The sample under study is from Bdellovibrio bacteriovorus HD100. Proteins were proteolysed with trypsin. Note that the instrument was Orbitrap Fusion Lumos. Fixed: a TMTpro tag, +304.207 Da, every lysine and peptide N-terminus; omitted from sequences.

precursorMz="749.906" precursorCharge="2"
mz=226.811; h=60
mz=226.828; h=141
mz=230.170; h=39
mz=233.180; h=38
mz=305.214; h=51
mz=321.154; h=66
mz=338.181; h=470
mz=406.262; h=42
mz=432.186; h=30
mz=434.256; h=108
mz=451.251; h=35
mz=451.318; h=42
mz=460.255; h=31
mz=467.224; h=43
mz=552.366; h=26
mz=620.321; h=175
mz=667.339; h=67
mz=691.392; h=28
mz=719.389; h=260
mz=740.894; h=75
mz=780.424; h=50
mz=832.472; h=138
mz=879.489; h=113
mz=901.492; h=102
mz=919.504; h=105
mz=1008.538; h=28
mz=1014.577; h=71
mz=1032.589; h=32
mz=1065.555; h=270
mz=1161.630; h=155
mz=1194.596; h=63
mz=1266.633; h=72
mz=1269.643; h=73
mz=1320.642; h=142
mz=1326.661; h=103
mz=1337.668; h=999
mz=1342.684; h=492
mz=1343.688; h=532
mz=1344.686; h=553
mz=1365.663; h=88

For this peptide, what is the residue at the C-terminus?
Arginine, written R.

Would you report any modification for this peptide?
No, there is none to report.

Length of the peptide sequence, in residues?
It has 10 residues.

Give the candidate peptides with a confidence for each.
EGEVISIEYR (confidence 0.99)

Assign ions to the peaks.
tag ion at 305.21; y(2)-NH3 at 321.15; y(2) at 338.18; a(1) at 406.26; b(1) at 434.26; y(3) at 467.22; b(3) at 620.32; y(5) at 667.34; a(4) at 691.39; b(4) at 719.39; parent-H2O(2+) at 740.89; y(6) at 780.42; b(5) at 832.47; y(7) at 879.49; b(6)-H2O at 901.49; b(6) at 919.50; y(8) at 1008.54; b(7)-H2O at 1014.58; b(7) at 1032.59; y(9) at 1065.56; b(8) at 1161.63

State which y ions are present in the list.
y2, y3, y5, y6, y7, y8 and y9.